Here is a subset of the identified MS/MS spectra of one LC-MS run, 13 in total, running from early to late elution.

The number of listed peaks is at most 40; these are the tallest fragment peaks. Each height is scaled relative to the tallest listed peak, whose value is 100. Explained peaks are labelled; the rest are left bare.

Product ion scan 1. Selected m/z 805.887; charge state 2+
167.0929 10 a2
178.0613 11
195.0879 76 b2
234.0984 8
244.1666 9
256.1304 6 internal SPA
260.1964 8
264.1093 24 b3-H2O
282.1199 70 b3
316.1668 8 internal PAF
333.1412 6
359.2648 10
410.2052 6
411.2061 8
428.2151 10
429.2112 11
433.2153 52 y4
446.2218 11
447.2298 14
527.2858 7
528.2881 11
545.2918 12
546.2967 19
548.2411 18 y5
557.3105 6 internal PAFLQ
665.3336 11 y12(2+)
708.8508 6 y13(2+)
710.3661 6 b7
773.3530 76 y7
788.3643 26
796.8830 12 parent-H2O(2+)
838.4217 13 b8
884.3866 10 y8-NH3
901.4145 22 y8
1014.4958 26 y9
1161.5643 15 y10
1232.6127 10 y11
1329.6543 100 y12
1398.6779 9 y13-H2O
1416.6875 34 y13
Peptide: GHSPAFLQPQN(+0.98)GNSR (almost certain, 99%)
Chemical formula: C68H103N23O23
Bonds covered: 9 of 14
Protein: Cell surface hyaluronidase CEMIP2 (CEMIP2, Q9UHN6)
Organism: Homo sapiens
Order not shown by the fragments: G1-H2, P9-Q10, G12-R15

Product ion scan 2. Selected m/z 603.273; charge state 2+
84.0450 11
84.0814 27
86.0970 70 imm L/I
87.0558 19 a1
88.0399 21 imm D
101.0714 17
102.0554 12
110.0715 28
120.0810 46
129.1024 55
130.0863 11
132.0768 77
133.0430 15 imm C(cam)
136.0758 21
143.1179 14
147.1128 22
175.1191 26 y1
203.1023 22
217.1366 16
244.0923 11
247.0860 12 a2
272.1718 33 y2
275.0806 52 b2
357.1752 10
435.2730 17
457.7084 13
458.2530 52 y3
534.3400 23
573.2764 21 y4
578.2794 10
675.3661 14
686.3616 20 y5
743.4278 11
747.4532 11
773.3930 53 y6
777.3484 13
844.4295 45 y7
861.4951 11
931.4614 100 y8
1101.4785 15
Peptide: NC(+57.02)SASLDWPR (almost certain, 99%)
Chemical formula: C50H76N16O17S
Bonds covered: 8 of 9
Protein: Ribosomal biogenesis protein LAS1L (LAS1L, Q9Y4W2)
Organism: Homo sapiens
Order not shown by the fragments: N1-C2

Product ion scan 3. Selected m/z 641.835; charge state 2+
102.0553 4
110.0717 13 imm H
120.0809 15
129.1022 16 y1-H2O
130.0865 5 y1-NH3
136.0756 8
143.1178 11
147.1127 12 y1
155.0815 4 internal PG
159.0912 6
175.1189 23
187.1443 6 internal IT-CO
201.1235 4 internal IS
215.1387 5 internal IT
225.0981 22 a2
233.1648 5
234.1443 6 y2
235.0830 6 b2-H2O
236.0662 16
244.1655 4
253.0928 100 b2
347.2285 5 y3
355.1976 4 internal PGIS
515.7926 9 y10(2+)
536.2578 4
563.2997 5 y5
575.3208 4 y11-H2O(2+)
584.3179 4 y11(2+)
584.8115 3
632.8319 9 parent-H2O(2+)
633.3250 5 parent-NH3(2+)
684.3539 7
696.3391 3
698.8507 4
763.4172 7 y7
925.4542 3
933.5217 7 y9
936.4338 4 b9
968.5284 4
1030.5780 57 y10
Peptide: DHPGISITDLSK (almost certain, 99%)
Chemical formula: C55H91N15O20
Bonds covered: 8 of 11
Protein: FACT complex subunit SSRP1 (SSRP1, Q08945)
Organism: Homo sapiens
Order not shown by the fragments: G4-I5, S6-I7, T8-D9

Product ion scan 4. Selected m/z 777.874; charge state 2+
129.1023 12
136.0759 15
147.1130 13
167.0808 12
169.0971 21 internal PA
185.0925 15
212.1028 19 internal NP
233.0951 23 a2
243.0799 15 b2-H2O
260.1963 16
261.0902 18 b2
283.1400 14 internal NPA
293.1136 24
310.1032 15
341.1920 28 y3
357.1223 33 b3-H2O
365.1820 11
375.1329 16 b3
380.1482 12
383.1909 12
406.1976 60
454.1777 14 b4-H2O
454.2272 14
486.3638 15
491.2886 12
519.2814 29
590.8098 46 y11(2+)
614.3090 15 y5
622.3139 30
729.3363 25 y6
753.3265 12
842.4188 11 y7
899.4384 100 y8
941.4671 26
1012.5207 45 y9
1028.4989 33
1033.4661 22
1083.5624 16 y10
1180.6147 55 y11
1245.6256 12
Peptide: EMNPALGIDC(+57.02)LHKG (almost certain, 99%)
Chemical formula: C65H107N19O21S2
Bonds covered: 9 of 13
Protein: T-complex protein 1 subunit epsilon (CCT5, P48643)
Organism: Homo sapiens
Order not shown by the fragments: E1-M2, C10-L11, H12-G14

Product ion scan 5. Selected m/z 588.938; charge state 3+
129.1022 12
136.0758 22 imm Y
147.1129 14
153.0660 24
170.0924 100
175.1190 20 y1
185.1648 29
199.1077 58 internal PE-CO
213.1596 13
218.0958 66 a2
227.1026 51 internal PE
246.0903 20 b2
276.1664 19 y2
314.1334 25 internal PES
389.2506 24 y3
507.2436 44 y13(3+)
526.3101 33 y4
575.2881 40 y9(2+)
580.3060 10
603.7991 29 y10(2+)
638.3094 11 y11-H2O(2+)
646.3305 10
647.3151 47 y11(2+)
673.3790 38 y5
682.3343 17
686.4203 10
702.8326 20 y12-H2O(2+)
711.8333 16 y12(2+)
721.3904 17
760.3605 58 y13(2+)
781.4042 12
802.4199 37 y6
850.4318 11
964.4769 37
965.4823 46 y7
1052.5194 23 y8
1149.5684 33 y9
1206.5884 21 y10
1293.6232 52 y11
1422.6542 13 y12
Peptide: NMPESGPSYEFHLTR (almost certain, 99%)
Chemical formula: C77H113N21O25S
Bonds covered: 13 of 14
Protein: ERO1-like protein alpha (ERO1A, Q96HE7)
Organism: Homo sapiens
Order not shown by the fragments: N1-M2

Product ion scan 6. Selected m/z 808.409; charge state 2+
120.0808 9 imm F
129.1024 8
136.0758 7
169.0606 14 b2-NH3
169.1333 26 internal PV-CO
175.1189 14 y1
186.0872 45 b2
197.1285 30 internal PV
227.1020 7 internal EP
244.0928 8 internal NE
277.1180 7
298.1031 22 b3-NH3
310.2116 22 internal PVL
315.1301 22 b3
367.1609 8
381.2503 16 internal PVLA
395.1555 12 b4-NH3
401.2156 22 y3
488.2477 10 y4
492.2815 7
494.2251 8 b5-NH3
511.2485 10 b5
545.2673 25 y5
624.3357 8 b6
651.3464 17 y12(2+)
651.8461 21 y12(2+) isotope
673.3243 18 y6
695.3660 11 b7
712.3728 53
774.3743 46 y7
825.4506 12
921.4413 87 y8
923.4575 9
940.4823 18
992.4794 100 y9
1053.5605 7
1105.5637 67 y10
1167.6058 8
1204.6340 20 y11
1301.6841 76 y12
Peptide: ANEPVLAFTQGSPER (almost certain, 99%)
Chemical formula: C70H110N20O24
Bonds covered: 12 of 14
Protein: Delta-1-pyrroline-5-carboxylate dehydrogenase, mitochondrial (ALDH4A1, P30038)
Organism: Homo sapiens
Order not shown by the fragments: A1-N2, P13-E14

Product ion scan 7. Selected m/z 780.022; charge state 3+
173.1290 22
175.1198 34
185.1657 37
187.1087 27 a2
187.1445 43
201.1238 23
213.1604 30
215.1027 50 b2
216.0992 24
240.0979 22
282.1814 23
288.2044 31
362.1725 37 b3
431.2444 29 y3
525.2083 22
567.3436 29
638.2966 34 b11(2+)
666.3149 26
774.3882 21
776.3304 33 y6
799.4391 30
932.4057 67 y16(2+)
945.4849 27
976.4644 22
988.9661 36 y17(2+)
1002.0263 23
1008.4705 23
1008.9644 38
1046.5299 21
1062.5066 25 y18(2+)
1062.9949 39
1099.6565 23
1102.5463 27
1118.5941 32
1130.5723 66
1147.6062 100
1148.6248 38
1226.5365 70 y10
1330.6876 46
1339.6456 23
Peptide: VDFLSNEGHIYSTVDDDHFK (highly likely, 90%)
Chemical formula: C104H148N26O36
Bonds covered: 7 of 19
Protein: Replication protein A 32 kDa subunit (RPA2, P15927)
Organism: Homo sapiens
Order not shown by the fragments: V1-D2, S5-I10, S12-V14, H18-K20

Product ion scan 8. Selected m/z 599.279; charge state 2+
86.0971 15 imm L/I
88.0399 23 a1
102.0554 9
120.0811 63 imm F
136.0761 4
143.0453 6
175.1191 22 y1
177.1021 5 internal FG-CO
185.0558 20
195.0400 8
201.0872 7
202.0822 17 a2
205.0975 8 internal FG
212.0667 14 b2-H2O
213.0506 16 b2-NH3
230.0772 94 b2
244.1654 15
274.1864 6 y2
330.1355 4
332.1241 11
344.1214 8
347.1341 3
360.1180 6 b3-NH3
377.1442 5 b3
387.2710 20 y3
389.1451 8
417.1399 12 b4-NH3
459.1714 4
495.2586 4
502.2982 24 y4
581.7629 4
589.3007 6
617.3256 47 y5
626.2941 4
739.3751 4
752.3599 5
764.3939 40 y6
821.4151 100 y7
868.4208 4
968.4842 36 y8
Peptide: DNFGFDDLVR (almost certain, 99%)
Chemical formula: C53H76N14O18
Bonds covered: 8 of 9
Protein: HCLS1-associated protein X-1 (HAX1, O00165)
Organism: Homo sapiens
Order not shown by the fragments: D1-N2

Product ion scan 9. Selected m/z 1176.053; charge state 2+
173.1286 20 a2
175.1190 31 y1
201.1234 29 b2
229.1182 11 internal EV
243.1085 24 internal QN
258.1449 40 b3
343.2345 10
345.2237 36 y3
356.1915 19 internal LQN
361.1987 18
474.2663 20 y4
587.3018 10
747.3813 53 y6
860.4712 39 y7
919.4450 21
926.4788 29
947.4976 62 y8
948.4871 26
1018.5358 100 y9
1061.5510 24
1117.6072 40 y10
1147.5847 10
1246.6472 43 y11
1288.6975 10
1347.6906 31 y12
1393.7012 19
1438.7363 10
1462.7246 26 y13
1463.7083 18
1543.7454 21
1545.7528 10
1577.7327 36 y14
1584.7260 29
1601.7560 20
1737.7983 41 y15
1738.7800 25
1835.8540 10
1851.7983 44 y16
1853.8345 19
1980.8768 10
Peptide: SIGLQNC(+57.02)DDTEVASLC(+57.02)LEGIR isolated at M+1 (highly likely, 90%)
Chemical formula: C95H160N28O37S2
Bonds covered: 16 of 20
Protein: Brefeldin A-inhibited guanine nucleotide-exchange protein 2 (ARFGEF2, Q9Y6D5)
Organism: Homo sapiens
Order not shown by the fragments: S1-I2, L4-Q5, C16-L17, G19-I20

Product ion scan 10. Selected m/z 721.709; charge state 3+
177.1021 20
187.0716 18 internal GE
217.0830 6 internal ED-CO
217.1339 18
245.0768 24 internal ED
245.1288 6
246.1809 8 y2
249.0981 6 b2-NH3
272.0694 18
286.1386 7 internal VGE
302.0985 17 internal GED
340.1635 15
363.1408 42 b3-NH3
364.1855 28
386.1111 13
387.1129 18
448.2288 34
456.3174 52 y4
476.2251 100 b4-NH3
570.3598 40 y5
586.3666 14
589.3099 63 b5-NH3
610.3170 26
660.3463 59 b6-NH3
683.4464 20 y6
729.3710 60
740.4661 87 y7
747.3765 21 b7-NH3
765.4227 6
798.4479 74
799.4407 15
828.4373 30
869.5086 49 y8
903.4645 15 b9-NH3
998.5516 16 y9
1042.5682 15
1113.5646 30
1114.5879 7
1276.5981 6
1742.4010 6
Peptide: QHNILASVGEDEEGINPLVK isolated at M+1 (highly likely, 90%)
Chemical formula: C93H152N26O33
Bonds covered: 7 of 19
Protein: Vacuolar protein sorting-associated protein 11 homolog (VPS11, Q9H270)
Organism: Homo sapiens
Order not shown by the fragments: Q1-D11, P17-L18, V19-K20

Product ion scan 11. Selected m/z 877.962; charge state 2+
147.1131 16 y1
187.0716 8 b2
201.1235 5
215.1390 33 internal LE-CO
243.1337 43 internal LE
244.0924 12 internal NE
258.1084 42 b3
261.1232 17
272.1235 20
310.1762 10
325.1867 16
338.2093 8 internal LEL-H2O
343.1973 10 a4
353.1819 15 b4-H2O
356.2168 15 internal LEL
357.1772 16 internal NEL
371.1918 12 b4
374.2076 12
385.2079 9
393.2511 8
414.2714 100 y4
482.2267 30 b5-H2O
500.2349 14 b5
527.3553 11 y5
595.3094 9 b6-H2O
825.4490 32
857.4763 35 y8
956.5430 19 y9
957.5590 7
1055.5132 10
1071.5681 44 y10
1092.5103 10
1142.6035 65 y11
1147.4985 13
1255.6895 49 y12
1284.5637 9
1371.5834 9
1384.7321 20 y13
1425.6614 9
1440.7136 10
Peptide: EGALELADVSNELPGLK (almost certain, 99%)
Chemical formula: C76H127N19O28
Bonds covered: 11 of 16
Protein: RNA cytosine C(5)-methyltransferase NSUN2 (NSUN2, Q08J23)
Organism: Homo sapiens
Order not shown by the fragments: E1-G2, S10-E12, P14-L16

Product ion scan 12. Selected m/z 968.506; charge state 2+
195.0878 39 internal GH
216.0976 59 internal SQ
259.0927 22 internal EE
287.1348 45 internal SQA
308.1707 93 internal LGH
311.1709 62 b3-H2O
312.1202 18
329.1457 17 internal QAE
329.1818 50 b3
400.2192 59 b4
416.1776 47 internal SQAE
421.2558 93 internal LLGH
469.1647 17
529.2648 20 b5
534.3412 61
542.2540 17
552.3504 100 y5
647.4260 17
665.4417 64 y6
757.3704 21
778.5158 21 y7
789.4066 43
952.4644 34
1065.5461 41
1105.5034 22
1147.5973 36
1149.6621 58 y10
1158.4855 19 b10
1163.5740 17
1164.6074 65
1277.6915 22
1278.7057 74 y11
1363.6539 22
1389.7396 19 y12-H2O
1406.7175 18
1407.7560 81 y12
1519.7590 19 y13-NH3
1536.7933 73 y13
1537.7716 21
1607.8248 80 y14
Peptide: ISQAEEEDQQLLGHLLL (almost certain, 99%)
Chemical formula: C84H138N22O30
Bonds covered: 8 of 16
Protein: Adenosine 5'-monophosphoramidase HINT2 (HINT2, Q9BX68)
Organism: Homo sapiens
Order not shown by the fragments: I1-Q3, D8-Q10, G13-L17

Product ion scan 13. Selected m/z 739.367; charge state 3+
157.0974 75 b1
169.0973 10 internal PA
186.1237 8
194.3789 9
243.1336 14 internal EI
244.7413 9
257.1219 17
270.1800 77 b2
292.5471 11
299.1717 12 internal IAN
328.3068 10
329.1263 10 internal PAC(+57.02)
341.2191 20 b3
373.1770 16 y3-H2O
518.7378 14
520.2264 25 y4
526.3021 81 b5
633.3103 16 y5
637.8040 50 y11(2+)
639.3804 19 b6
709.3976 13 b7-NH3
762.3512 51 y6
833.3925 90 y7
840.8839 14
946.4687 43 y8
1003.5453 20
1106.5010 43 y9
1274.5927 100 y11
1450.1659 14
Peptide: (+43.01)-IIANALSSEPAC(+57.02)LAEIEEDK (almost certain, 99%)
Chemical formula: C93H154N24O36S
Bonds covered: 12 of 19
Protein: DNA-dependent protein kinase catalytic subunit (PRKDC, P78527)
Organism: Homo sapiens
Order not shown by the fragments: N4-A5, S7-E9, P10-A11, E17-K20

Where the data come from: The biological material was derived from Homo sapiens. Experimental condition: run type: fraction series; strain: Hep3B; material: cells; health: hepatocellular carcinoma; method: Q Exactive, data-dependent LC-MS/MS; fraction: fraction 3. Fragmentation: HCD.